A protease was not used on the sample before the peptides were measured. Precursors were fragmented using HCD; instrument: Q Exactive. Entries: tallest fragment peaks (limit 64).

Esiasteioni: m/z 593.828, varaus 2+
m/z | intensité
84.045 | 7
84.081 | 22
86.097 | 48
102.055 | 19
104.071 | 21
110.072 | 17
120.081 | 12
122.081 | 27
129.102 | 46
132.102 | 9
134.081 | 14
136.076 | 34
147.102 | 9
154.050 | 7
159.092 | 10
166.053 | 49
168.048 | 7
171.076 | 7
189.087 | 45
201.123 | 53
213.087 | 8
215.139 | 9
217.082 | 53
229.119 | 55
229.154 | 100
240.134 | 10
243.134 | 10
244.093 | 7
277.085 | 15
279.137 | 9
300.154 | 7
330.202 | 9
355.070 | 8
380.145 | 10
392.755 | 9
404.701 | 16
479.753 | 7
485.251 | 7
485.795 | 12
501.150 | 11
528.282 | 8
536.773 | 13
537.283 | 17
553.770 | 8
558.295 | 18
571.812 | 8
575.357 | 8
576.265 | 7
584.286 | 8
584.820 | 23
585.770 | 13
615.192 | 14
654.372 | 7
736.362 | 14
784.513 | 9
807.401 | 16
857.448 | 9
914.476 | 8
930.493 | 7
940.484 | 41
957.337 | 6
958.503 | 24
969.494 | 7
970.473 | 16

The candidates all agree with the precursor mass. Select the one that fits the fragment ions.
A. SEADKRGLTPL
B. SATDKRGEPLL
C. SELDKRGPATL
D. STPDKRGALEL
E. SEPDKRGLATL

A, SEADKRGLTPL. Matched fragment ions of the b and y series: 10 for A, 2 for B, 4 for C, 3 for D and 5 for E.

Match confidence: 95%
Ion assignments:
84.045: E-H2O immonium
84.081: K-NH3 immonium
86.097: L/I immonium
102.055: E immonium
132.102: y1
189.087: a2
217.082: b2
229.154: y2
330.202: y3
392.755: y7^2+
479.753: b9^2+
528.282: b10^2+
584.820: precursor-H2O^2+
784.513: y7
857.448: b8
940.484: b9-H2O
958.503: b9